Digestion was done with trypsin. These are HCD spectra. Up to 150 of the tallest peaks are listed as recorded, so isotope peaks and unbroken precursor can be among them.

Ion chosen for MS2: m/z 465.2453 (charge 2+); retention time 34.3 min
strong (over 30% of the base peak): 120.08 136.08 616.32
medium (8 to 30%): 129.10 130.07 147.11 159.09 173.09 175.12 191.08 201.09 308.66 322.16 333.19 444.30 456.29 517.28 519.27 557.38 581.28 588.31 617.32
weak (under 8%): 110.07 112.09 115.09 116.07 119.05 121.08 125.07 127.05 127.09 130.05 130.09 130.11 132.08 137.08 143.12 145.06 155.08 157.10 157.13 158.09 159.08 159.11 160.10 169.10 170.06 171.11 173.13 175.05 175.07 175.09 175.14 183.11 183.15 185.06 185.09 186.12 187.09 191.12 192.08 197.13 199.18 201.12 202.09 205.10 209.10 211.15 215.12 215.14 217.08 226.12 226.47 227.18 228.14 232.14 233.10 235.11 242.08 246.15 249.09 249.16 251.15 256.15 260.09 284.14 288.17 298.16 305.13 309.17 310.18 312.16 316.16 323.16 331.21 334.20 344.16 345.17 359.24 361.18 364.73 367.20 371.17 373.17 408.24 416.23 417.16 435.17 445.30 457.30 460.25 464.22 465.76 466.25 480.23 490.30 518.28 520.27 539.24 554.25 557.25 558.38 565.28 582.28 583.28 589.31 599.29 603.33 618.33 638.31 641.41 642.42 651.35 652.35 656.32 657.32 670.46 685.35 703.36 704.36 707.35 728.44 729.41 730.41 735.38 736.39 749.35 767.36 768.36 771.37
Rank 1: AELPWSAR
Confidence in the match: 0.99
Mods: none
Formula: C42H64N12O12
Intensity explained: 27%
Bond coverage: 6 of 7
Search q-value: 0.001
Precursor neutral mass: 928.476 Da
Stretches of unproven order: A1-E2
Identified fragments: y5+ 616.32 | b2+ 201.09 | y3+ 333.19 | W immonium 159.09 | y1+ 175.12 | y5++ 308.66 | a2+ 173.09 | y5+ 13C 617.32 | y4+ 519.27 | y6+ 729.41 | y5++ 13C 309.17 | y1-NH3+ 158.09 | y3+ 13C 334.20 | y3-NH3+ 316.16 | y4+ 13C 520.27 | y6+ 13C 730.41 | R-NH3 immonium 112.09 | y5-NH3+ 599.29 | y5+ 13C2 618.33 | PWS internal 371.17 | b2+ 13C 202.09 | y2+ 246.15 | W immonium 13C 160.10
Likely co-fragmented peptide: GSDIIIVGR/2 at m/z 465.27, with b2+ 145.06 | y2+ 232.14 | b3+ 260.09 | y3+ 331.21 | b4+ 373.17 | y4+ 444.30 | y5+ 557.38 | y6+ 670.46